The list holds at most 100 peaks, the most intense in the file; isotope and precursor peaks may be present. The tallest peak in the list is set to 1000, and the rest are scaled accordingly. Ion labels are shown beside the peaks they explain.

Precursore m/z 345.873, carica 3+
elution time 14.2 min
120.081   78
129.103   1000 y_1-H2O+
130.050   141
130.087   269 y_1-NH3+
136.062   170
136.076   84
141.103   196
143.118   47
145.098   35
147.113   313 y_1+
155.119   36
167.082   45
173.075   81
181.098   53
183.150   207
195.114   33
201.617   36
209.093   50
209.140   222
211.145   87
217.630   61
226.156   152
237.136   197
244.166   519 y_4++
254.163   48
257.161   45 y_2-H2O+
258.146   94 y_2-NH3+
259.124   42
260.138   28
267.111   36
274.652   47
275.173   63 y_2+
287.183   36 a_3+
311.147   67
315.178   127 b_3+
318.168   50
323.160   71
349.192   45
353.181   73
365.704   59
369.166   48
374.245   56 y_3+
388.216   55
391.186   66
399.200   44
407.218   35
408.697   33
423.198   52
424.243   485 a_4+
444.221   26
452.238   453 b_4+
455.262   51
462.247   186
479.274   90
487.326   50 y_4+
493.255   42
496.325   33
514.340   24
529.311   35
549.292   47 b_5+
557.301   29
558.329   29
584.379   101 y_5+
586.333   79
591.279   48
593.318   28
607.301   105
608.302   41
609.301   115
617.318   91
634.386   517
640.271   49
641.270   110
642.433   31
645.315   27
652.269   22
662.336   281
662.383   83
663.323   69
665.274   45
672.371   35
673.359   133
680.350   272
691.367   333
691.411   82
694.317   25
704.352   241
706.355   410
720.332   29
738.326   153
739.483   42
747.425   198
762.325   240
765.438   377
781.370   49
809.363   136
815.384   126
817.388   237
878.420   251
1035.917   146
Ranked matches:
- RASHPIVQK [high, 99%]
Formula: C45H78N16O12
Intensity explained: 30%
Bond coverage: 6 of 8
Species: Homo sapiens
Precursor neutral mass: 1034.597 Da
Order taken from the database: R1-S3

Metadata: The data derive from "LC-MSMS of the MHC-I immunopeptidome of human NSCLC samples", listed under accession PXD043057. Sample from Homo sapiens. Enzyme: none (no digestion step). MS instrument: orbitrap.